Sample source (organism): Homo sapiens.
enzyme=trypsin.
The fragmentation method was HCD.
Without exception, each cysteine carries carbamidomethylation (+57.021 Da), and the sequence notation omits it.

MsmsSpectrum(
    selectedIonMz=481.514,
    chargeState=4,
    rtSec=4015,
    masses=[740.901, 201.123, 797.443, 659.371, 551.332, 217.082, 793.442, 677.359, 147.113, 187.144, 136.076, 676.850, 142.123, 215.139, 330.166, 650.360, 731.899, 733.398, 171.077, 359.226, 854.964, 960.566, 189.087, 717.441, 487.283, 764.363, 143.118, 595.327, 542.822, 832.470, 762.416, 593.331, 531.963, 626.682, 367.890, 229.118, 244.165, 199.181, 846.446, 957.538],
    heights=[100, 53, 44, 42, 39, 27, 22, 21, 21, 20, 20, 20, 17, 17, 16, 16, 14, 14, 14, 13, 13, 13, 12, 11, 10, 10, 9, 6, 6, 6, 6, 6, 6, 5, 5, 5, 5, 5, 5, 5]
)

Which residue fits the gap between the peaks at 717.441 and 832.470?
The difference is 115.029, which corresponds to aspartate (D), residue mass 115.027.

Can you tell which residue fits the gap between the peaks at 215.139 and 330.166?
The observed gap, 115.027, agrees with the residue mass of aspartate (D), 115.027.

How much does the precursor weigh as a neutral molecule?
That works out to 1922.027 Da: (m/z − 1.00728) × 4.

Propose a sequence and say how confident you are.
ITDLYTDLRDGRMLIK, 99%

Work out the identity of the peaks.
740.90 -> y12 2+, 201.12 -> int(DL-CO), 797.44 -> y13 2+, 659.37 -> y11 2+, 551.33 -> y9 2+, 217.08 -> int(TD), 147.11 -> y1, 187.14 -> y3 2+, 136.08 -> immonium Y, 215.14 -> b2, 330.17 -> b3, 650.36 -> y11-H2O 2+, 731.90 -> y12-H2O 2+, 359.23 -> y6 2+, 854.96 -> y14 2+, 189.09 -> int(TD-CO), 717.44 -> y6, 542.82 -> y9-NH3 2+, 832.47 -> y7, 531.96 -> y13 3+, 367.89 -> y9 3+, 229.12 -> int(DL), 846.45 -> y14-NH3 2+

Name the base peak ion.
m/z 740.901 is y12 2+: the last 12 residues (YTDLRDGRMLIK), charge 2+.

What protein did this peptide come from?
Spectrin beta chain, non-erythrocytic 1 (SPTBN1, Q01082), residues 75 to 90.

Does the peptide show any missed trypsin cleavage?
2 (after R9 and R12).